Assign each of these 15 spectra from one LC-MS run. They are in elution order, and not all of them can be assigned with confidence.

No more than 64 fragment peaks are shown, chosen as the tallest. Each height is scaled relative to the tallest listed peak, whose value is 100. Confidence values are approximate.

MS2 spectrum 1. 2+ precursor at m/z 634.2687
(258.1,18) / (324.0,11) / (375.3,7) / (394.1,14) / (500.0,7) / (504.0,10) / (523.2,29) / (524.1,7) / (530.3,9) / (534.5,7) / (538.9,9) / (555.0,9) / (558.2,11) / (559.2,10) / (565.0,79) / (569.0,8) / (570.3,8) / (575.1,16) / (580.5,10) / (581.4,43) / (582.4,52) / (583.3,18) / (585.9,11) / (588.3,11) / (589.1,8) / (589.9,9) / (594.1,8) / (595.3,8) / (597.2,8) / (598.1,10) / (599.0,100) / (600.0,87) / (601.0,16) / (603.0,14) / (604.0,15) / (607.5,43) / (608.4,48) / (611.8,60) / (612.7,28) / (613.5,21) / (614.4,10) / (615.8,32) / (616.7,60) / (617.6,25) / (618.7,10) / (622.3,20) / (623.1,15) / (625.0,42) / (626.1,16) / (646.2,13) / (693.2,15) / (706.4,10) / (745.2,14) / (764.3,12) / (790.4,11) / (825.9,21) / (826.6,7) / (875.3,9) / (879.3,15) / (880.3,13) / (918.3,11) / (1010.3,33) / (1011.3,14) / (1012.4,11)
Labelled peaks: 258.1 -> b2 | 394.1 -> y3 | 504.0 -> b4 | 523.2 -> y4 | 524.1 -> y4 13C | 570.3 -> y10++ | 575.1 -> b5 | 622.3 -> y5 | 625.0 -> precursor-H2O++ | 646.2 -> b6 | 693.2 -> y6 | 745.2 -> b7 | 764.3 -> y7 | 879.3 -> y8 | 1010.3 -> y9 | 1011.3 -> y9 13C
Shortlist: {"[+57.0215]-AEMDAAVESC[+57.0215]K": "55%", "AE[+57.0215]MDAAVESC[+57.0215]K": "10%"}
Localization is not certain.

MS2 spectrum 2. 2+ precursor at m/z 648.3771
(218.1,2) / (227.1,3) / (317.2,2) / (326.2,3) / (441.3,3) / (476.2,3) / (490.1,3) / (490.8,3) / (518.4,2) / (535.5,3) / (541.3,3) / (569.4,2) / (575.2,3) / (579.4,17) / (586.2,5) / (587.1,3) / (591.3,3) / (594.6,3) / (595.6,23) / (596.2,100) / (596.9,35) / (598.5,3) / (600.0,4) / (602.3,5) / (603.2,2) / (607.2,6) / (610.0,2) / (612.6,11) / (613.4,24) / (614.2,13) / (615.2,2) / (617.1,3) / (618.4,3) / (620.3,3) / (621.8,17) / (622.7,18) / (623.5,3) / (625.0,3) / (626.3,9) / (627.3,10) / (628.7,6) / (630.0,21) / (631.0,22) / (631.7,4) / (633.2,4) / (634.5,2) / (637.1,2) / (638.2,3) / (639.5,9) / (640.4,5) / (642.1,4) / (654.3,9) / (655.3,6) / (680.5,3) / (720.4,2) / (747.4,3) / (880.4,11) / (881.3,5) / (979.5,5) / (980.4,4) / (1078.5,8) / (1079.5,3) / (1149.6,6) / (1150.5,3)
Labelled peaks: no ion series assigned
Shortlist: no reliable match

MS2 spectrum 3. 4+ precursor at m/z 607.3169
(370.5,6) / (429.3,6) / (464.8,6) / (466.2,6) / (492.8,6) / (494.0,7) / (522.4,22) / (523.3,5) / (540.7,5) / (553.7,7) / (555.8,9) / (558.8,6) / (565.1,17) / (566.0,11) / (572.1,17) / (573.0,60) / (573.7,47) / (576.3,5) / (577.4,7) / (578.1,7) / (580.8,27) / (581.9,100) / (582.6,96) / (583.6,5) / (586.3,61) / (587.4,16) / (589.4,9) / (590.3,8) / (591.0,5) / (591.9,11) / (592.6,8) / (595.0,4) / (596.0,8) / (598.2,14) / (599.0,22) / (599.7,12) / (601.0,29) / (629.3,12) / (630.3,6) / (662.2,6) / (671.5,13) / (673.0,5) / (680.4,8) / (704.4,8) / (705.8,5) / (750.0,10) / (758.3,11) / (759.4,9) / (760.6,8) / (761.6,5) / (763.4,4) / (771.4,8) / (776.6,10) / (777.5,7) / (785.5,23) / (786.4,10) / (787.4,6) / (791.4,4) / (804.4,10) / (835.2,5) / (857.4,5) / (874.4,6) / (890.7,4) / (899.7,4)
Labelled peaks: 466.2 -> y3 | 629.3 -> y4 | 630.3 -> y4 13C | 671.5 -> b11-H2O++ | 680.4 -> b11++ | 750.0 -> y12++ | 758.3 -> y5 | 776.6 -> b13-H2O++ | 785.5 -> b13++ | 791.4 -> b6 | 857.4 -> y6
Shortlist: {"[+57.0215]-TRLEAYHTQTTPLVEYYRK": "15%", "TRLE[+57.0215]AYHTQTTPLVEYYRK": "10%", "TRLEAYH[+57.0215]TQTTPLVEYYRK": "10%"}
Localization is not certain.

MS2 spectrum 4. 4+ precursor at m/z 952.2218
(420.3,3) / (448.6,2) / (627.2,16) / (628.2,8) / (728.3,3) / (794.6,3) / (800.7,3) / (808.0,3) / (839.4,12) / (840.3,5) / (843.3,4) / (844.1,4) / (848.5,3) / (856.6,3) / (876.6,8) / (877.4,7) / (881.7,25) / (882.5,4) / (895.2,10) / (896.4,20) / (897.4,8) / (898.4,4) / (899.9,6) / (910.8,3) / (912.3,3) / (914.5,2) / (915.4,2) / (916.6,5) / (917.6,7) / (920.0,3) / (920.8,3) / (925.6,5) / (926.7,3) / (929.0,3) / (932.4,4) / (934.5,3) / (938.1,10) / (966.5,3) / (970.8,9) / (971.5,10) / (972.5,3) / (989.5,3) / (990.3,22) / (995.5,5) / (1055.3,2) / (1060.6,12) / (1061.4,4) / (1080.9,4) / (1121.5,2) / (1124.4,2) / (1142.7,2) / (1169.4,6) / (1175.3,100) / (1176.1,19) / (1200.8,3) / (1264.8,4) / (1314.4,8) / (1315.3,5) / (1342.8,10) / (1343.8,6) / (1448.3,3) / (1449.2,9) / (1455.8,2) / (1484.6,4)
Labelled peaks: no ion series assigned
Shortlist: none found

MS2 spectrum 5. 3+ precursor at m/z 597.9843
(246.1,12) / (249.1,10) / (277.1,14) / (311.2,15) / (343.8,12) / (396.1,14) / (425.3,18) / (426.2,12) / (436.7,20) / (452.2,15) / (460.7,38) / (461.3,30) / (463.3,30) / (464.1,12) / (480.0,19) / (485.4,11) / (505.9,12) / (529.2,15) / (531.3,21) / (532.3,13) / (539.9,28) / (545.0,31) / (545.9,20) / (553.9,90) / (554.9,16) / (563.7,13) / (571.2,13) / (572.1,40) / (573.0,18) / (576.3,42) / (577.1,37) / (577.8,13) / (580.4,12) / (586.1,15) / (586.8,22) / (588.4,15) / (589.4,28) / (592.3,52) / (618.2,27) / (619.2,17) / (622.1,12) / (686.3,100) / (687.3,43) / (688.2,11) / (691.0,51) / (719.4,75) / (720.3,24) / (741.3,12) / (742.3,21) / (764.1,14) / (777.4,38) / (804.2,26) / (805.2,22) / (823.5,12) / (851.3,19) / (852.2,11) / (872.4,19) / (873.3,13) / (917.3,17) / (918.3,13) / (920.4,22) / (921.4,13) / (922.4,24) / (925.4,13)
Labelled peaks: 246.1 -> y2 | 425.3 -> b8++ | 460.7 -> b9++ | 529.2 -> y9++ | 553.9 -> b10++ | 586.1 -> y10++ | 589.4 -> y5 | 592.3 -> precursor-H2O+++ | 686.3 -> y6 | 687.3 -> y6 13C | 823.5 -> b15++ | 872.4 -> y7 | 873.3 -> y7 13C | 920.4 -> b9 | 921.4 -> b9 13C
Shortlist: {"[+57.0215]-GHIASVLNAWPEDVVK": "60%", "GH[+57.0215]IASVLNAWPEDVVK": "5%"}
Localization is not certain.

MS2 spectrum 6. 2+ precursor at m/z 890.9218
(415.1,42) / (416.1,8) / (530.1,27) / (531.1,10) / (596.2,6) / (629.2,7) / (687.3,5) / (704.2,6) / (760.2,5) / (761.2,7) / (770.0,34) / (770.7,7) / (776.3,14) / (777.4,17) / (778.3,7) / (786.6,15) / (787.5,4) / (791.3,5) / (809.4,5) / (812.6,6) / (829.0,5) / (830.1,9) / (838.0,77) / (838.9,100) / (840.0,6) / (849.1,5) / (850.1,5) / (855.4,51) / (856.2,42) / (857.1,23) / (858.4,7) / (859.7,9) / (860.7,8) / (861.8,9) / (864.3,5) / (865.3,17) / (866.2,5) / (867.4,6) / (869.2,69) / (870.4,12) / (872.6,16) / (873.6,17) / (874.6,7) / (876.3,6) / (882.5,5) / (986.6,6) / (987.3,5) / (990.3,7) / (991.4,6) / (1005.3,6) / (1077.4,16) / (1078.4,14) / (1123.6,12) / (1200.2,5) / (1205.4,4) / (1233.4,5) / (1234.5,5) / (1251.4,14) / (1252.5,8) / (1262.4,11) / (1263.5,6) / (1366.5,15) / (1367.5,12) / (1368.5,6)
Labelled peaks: no ion series assigned
Shortlist: not identified

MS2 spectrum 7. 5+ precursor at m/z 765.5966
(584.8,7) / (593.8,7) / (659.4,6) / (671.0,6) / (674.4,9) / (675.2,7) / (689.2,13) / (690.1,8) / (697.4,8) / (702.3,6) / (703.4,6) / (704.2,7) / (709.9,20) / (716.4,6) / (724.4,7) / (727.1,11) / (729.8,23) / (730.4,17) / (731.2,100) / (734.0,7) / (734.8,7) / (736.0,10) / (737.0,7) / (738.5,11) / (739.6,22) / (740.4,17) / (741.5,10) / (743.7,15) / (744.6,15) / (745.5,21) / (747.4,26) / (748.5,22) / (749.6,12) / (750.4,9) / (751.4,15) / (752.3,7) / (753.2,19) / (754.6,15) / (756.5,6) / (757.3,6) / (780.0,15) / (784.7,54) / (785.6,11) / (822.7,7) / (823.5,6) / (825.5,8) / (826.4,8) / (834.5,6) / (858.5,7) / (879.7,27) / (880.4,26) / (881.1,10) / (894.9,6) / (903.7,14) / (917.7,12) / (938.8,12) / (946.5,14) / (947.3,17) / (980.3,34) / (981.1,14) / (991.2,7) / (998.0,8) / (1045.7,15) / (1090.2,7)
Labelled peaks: 689.2 -> b6 | 980.3 -> y24+++ | 998.0 -> b17++ | 1090.2 -> b19++
Shortlist: {"VIHHTTPVTSLYC[+57.0215]LRESLALIAEQGLENC[+57.0215]WRR at M+1": "90%"}
PTMs: carbamidomethylation on C13 and carbamidomethylation on C29
Calculated mass: 3821.9458 Da
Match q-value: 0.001
Residues whose order the peaks leave open: V1-T6, P7-V8, T9-S17, L18-A19, L20-R32

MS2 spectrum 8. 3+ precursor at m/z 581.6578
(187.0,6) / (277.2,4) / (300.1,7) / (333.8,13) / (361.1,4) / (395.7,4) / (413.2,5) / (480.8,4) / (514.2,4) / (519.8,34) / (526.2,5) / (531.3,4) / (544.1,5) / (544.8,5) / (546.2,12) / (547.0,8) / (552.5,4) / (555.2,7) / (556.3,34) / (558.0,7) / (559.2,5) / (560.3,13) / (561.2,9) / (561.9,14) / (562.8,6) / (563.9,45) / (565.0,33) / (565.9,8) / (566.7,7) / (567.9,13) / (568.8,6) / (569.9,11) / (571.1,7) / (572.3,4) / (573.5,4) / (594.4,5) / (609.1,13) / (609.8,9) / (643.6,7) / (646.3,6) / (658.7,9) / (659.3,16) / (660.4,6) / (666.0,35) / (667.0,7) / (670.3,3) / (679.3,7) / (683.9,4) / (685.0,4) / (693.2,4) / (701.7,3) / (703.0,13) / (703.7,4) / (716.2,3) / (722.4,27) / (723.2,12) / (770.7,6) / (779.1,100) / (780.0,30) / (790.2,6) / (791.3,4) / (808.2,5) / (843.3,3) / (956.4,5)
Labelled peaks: 187.0 -> b2 | 300.1 -> b3 | 333.8 -> y5++ | 413.2 -> b4 | 480.8 -> y7++ | 519.8 -> y12+++ | 526.2 -> b5 | 544.8 -> y8++ | 609.1 -> y9++ | 666.0 -> y10++ | 722.4 -> y11++ | 779.1 -> y12++
Shortlist: {"SVLLLEQFFLPH[+57.0215]SR": "70%"}

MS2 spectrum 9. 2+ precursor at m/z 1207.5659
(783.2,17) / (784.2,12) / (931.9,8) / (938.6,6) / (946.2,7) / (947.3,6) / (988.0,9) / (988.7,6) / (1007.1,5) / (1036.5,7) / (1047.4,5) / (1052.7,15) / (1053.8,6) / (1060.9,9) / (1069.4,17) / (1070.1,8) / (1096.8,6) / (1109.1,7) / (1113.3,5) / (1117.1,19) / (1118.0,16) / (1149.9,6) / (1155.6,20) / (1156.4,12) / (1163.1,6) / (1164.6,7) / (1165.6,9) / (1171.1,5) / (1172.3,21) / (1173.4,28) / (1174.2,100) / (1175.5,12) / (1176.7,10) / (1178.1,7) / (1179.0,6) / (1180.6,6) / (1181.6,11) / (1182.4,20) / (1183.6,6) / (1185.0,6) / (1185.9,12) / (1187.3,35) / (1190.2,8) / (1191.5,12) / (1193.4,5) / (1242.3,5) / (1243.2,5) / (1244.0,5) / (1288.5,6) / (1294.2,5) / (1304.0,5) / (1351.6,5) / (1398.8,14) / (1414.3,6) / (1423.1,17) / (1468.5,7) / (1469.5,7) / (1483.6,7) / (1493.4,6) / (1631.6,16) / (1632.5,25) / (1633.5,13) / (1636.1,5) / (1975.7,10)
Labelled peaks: 783.2 -> y6 | 946.2 -> y7 | 988.0 -> b16++ | 1052.7 -> b17++ | 1069.4 -> y17++ | 1117.1 -> b18++ or y18-H2O++ | 1172.3 -> y9 | 1242.3 -> b10 | 1468.5 -> b12 | 1469.5 -> b12 13C | 1631.6 -> b13
Shortlist: {"YLPAEFLVDH[+57.0215]PEYPFVEEY": "15%", "[+57.0215]-YLPAEFLVDHPEYPFVEEY": "10%", "YLPAEFLVD[+57.0215]HPEYPFVEEY": "5%"}
Localization is not certain.

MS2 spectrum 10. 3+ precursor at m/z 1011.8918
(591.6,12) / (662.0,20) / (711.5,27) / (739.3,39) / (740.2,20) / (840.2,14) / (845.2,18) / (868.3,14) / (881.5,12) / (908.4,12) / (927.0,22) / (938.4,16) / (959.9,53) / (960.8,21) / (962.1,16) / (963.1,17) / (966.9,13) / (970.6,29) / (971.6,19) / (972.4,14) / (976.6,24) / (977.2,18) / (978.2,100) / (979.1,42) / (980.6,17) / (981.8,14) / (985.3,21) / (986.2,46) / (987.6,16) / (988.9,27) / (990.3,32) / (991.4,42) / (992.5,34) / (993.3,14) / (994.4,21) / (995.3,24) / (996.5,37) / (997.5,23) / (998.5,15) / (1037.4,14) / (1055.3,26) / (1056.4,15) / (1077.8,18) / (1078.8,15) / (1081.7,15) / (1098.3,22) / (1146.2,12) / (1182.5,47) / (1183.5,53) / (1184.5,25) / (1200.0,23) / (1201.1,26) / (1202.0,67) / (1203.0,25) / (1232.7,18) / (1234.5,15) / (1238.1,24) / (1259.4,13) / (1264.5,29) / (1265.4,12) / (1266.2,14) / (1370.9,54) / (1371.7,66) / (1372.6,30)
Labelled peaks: 711.5 -> b13++ | 739.3 -> y7 | 740.2 -> y7 13C | 840.2 -> b7 | 938.4 -> y9 | 990.3 -> y19++ | 1037.4 -> b9-H2O | 1055.3 -> b9 | 1056.4 -> b9 13C | 1182.5 -> y11 | 1200.0 -> y23++ | 1234.5 -> b11-NH3 | 1370.9 -> y26++
Shortlist: {"[+57.0215]-HVNVEGFSQPVAVFLGIPFAKPPLGSLR": "25%", "H[+57.0215]VNVEGFSQPVAVFLGIPFAKPPLGSLR": "10%"}
Localization is not certain.

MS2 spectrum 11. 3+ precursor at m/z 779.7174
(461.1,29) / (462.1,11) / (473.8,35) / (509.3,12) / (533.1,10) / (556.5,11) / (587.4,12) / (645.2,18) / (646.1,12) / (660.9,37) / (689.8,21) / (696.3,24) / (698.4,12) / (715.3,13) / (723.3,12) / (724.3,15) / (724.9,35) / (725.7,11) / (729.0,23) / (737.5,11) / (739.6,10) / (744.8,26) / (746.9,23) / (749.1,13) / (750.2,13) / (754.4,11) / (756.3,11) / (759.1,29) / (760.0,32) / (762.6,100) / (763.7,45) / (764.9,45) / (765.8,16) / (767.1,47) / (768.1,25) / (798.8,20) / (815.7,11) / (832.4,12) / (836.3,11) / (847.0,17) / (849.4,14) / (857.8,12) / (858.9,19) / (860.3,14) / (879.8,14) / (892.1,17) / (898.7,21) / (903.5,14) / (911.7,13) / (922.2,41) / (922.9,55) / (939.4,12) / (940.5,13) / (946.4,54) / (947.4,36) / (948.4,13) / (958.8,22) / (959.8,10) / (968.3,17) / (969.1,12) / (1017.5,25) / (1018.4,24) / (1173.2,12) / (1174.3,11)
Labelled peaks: 461.1 -> y4 | 462.1 -> y4 13C | 473.8 -> y8++ | 587.4 -> b10++ | 645.2 -> b5 | 660.9 -> b11++ | 696.3 -> b12++ | 744.8 -> b13++ | 760.0 -> b6 | 847.0 -> y15++ | 849.4 -> y7 | 903.5 -> y16++ | 946.4 -> y8 | 947.4 -> y8 13C | 1017.5 -> y9 or y18++
Shortlist: {"[+57.0215]-DMDLIDVNEAFAPQFLSVQK": "50%", "DMD[+57.0215]LIDVNEAFAPQFLSVQK": "10%", "D[+57.0215]MDLIDVNEAFAPQFLSVQK": "5%"}
Localization is not certain.

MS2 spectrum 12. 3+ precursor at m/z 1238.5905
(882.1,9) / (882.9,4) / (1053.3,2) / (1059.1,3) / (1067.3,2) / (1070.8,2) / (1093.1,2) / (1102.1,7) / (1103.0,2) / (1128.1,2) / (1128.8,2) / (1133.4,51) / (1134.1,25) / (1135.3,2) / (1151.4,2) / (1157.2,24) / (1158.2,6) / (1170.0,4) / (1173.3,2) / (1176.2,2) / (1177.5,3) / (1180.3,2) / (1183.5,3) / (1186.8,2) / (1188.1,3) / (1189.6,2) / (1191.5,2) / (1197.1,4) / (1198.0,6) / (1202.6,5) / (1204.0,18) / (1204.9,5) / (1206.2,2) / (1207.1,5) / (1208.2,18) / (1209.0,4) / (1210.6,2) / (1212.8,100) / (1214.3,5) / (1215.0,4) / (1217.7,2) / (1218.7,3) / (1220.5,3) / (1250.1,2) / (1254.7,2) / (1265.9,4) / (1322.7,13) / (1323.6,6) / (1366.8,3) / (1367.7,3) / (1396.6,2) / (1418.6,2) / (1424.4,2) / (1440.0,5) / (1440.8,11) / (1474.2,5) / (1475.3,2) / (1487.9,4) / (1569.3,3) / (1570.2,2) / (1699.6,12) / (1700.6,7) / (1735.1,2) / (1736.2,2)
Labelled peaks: no ion series assigned
Shortlist: none found

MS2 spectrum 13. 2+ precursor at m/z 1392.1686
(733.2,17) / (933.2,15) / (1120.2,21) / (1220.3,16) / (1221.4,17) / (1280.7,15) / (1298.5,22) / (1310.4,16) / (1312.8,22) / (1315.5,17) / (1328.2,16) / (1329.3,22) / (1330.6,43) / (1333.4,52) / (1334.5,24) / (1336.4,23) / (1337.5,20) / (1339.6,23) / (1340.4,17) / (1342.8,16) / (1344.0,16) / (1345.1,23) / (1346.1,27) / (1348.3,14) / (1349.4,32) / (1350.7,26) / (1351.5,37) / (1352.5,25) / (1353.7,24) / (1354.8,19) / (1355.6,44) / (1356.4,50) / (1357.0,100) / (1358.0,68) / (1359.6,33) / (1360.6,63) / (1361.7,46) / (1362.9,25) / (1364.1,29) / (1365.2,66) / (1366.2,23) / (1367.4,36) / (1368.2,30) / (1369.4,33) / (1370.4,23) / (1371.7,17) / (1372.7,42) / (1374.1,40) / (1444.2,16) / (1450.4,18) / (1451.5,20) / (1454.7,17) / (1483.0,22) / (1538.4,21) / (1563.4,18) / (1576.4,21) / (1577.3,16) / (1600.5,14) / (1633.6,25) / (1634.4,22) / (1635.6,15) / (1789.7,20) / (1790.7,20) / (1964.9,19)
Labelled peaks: 733.2 -> y6 | 933.2 -> y8 | 1221.4 -> b11-NH3 | 1333.4 -> y12 | 1334.5 -> y12 13C | 1351.5 -> b12 | 1352.5 -> b12 13C | 1789.7 -> y16 | 1790.7 -> y16 13C
Shortlist: {"[+57.0215]-DQVAYSDASPFLVLSEASLEDLNSR": "40%"}

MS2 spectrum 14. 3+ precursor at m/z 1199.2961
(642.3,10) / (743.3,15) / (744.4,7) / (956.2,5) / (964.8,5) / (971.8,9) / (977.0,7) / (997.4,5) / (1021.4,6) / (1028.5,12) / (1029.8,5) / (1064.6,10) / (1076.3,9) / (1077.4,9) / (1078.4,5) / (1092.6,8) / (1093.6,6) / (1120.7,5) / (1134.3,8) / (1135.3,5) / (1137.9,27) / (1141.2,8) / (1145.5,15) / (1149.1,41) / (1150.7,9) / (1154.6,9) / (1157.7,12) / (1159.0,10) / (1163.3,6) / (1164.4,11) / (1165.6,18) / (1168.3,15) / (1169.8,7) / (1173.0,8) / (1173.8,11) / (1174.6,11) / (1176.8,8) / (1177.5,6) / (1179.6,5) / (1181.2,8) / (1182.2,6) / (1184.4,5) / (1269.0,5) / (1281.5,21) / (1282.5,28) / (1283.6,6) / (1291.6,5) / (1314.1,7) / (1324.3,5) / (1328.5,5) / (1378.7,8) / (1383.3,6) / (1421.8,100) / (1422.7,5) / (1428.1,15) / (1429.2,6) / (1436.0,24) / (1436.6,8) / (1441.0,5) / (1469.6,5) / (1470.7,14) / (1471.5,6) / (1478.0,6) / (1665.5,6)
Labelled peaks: 642.3 -> y6 | 743.3 -> y7 | 744.4 -> y7 13C | 971.8 -> b20++ | 1028.5 -> b21++ | 1076.3 -> b10 | 1092.6 -> b23++ | 1149.1 -> b24-H2O++ | 1163.3 -> b11 | 1168.3 -> y25++ | 1184.4 -> y12 | 1281.5 -> y13 | 1469.6 -> y15
Shortlist: {"[+57.0215]-ASFANEDGQVSPGSLLLAGAIAGMPAASLVTPADVIK": "35%"}

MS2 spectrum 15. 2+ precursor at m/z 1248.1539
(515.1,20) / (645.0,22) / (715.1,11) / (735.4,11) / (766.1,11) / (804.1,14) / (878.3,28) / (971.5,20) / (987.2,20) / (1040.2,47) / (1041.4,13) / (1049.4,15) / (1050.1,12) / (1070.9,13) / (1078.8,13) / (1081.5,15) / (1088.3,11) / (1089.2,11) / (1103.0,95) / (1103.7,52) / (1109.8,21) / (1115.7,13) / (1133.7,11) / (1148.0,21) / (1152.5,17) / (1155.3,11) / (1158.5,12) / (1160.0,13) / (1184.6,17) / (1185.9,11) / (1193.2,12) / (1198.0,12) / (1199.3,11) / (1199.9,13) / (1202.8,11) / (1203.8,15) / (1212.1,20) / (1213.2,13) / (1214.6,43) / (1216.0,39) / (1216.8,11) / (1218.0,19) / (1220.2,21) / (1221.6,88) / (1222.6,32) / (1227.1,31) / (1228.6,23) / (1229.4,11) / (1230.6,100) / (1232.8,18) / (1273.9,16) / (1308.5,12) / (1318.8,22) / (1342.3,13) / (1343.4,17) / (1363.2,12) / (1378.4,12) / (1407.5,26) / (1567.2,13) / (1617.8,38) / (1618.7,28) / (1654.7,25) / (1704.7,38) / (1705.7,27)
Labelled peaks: 515.1 -> b5 | 735.4 -> y6 | 878.3 -> b8 | 1049.4 -> y9 | 1088.3 -> b10 | 1133.7 -> y21++ | 1228.6 -> b12-H2O | 1229.4 -> b12-H2O 13C | 1407.5 -> y13 | 1617.8 -> y15 | 1618.7 -> y15 13C | 1704.7 -> y16 | 1705.7 -> y16 13C
Shortlist: {"[+57.0215]-TATALFESPLSATVQDALQSFLK": "35%"}

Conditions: Proteins were digested with trypsin. Ion dissociation was performed by CID. MS2 resolution: low (0.5 m/z tolerance).